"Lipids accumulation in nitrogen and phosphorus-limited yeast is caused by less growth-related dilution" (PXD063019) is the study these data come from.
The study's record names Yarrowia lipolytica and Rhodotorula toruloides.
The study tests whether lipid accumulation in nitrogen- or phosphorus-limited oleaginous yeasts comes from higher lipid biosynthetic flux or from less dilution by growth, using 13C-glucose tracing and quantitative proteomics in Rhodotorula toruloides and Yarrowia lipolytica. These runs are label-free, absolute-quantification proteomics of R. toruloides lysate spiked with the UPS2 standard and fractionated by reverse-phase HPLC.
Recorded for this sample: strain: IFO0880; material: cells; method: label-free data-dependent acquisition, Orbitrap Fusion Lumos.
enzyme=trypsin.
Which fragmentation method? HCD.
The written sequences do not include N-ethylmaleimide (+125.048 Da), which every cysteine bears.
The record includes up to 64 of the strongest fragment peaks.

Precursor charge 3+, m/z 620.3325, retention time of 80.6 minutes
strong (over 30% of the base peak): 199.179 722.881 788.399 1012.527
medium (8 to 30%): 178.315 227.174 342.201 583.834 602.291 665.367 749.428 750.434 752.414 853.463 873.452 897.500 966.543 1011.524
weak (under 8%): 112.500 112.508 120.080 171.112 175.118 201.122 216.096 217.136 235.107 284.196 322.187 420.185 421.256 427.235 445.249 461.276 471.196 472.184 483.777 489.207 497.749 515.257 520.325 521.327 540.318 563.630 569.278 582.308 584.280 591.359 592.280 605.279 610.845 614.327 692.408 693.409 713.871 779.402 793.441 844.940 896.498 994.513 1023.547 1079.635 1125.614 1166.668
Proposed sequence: LGIMDYSLLTGIHNGVR
Certainty: almost certain
Formula: C82H135N23O24S; Bonds covered: 13 of 16; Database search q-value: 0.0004; Residues whose order the peaks leave open: G11-I12, N14-V16
Peak labels: y1 +R (175.118) | y4 +NGV (445.249) | y5 +H (582.308) | y7 +GI (752.414) | y8 +T (853.463) | y8++ (427.235) | y9 +L (966.543) | y9++ (483.777) | y10 +L (1079.635) | y10++ (540.318) | y11 +S (1166.668) | y11++ (583.834) | y12++ +Y (665.367) | y13++ +D (722.881) | y14++ +M (788.399) | y15++ +I (844.940) | y15+++ (563.630) | y16++ +G (873.452) | b2 +LG (171.112) | b3 +I (284.196) | y13-H2O++ (713.871) | prec-H2O+++ (614.327)
Apparently also in the isolation window: LIDFGTAVVFR, 2+, precursor 619.35. Ions: b2 (227.174) | y2 (322.187) | b3 (342.201) | y3 (421.256) | y4 (520.325) | y5 (591.359) | y6 (692.408) | y7 (749.428) | y8 (896.498) | y9 (1011.524)